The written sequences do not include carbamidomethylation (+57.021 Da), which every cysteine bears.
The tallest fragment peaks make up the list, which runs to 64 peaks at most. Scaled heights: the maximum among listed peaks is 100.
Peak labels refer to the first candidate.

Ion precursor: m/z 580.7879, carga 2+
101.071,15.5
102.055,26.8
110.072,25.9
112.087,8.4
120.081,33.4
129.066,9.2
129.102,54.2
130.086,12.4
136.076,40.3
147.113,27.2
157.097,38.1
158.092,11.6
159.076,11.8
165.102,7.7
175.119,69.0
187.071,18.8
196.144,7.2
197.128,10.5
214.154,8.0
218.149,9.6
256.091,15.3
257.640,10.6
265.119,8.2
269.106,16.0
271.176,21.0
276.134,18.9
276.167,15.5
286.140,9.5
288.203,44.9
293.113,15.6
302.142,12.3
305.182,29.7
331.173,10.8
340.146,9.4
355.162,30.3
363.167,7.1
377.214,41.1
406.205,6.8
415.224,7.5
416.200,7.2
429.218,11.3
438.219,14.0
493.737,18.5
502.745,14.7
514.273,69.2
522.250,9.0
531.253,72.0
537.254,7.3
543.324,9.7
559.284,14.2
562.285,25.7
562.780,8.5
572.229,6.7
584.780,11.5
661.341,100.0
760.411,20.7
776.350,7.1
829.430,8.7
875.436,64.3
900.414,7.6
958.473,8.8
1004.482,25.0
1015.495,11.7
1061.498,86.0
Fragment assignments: 102.055 (imm E) | 110.072 (imm H) | 112.087 (imm R-NH3) | 120.081 (imm F) | 129.102 (a2) | 157.097 (b2) | 158.092 (y1-NH3) | 159.076 (internal GE-CO) | 175.119 (y1) | 187.071 (internal GE) | 276.167 (y2) | 286.140 (b3) | 331.173 (y5++) | 377.214 (y3) | 429.218 (y7-H2O++) | 438.219 (y7++) | 493.737 (b9++) | 502.745 (y8++) | 514.273 (y4) | 522.250 (y9-H2O++) | 531.253 (y9++) | 661.341 (y5) | 760.411 (y6) | 875.436 (y7) | 1004.482 (y8) | 1061.498 (y9)
First choice: VGES[Formyl]VFHTTR
Confidence: probable, 90%
Other contenders: n/a
Modifications: formylation on S4
Calculated mass: 1159.5622 Da
Precursor error: -0.8 ppm
Cleavages seen: 9 of 9
Source protein: NADH dehydrogenase [ubiquinone] 1 alpha subcomplex subunit 13 (Ndufa13, Q9ERS2)
Protein positions: 106-115
Protein's organism: Mus musculus
Observed mass: 1159.561 Da
Residues the ladder does not order: none

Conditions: Sample species: Mus musculus. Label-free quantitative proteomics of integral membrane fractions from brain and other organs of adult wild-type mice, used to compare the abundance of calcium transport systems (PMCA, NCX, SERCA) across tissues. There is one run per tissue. Membrane preparations extracted with 100 mM Na2CO3 pH 11, pellets solubilized in ComplexioLyte91, short SDS-PAGE, in-gel tryptic digestion; nanoLC C18 reversed-phase, LTQ Orbitrap XL (also Q Exactive HF-X), label-free quantification. Recorded for this sample: genotype: wild type; material: heart; extract: integral membrane fraction (carbonate-extracted); time: adult. Cleaved with trypsin.